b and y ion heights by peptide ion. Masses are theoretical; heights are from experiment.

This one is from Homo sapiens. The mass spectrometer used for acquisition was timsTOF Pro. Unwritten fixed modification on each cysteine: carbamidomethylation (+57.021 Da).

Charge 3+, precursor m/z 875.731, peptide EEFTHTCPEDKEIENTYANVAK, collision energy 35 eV
431.2613(37) [y4]
502.2984(37) [y5]
507.2086(41) [b4]
644.2675(100) [b5]
687.7852(69) [b11(2+)]
690.3619(37) [y12(2+)]
745.3151(26) [b6]
747.8754(16) [y13(2+)]
752.3065(77) [b12(2+)]
766.4094(57) [y7]
808.8485(45) [b13(2+)]
860.9230(48) [y15(2+)]
880.4523(35) [y8]
905.3458(25) [b7]
930.3912(5) [b15(2+)]
991.4622(56) [y17(2+)]
1009.4949(32) [y9]
1059.9917(36) [y18(2+)]
1110.5155(50) [y19(2+)]
1131.4412(16) [b9]
1240.0396(36) [b21(2+)]
1251.6216(28) [y11]
1379.7166(10) [y12]

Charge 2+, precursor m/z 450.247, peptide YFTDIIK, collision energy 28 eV
260.1969(51) [y2]
373.2809(66) [y3]
488.3079(71) [y4]
589.3555(64) [y5]
736.4240(100) [y6]

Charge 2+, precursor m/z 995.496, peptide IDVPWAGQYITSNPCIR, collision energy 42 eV
328.1867(48) [b3]
545.2864(83) [y4]
611.3188(89) [b5]
682.3559(75) [b6]
746.3614(100) [y6]
847.4091(61) [y7]
1030.4993(24) [b9]
1251.6150(45) [y10]
1308.6365(40) [y11]